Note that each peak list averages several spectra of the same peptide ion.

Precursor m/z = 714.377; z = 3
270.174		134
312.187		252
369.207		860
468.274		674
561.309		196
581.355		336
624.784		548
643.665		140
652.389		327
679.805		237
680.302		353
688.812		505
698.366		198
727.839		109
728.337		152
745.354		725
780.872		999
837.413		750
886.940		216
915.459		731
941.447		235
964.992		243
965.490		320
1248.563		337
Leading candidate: (ac)-AVVGVLALQGSYNEHMAALR
ID confidence: 99%
Bonds covered: 11 of 19 | Residues whose order the peaks leave open: A1-V2, G10-Y12, N13-E14, M16-R20
Matched peaks:
m/z 780.872: y14^2+
m/z 369.207: b4
m/z 837.413: y15^2+
m/z 915.459: y17^2+
m/z 745.354: y13^2+
m/z 468.274: b5
m/z 624.784: y11^2+
m/z 688.812: y12^2+
m/z 680.302: y12-NH3^2+
m/z 1248.563: y11
m/z 581.355: b6
m/z 652.389: b7
m/z 965.490: y18^2+ iso1
m/z 312.187: b3
m/z 964.992: y18^2+
m/z 679.805: y12-H2O^2+
m/z 941.447: y8
m/z 886.940: y16^2+
m/z 698.366: y6
m/z 561.309: y5
m/z 643.665: y18^3+
m/z 270.174: int GVL

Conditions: Material from Zea mays was analysed. The data were collected using CID fragmentation.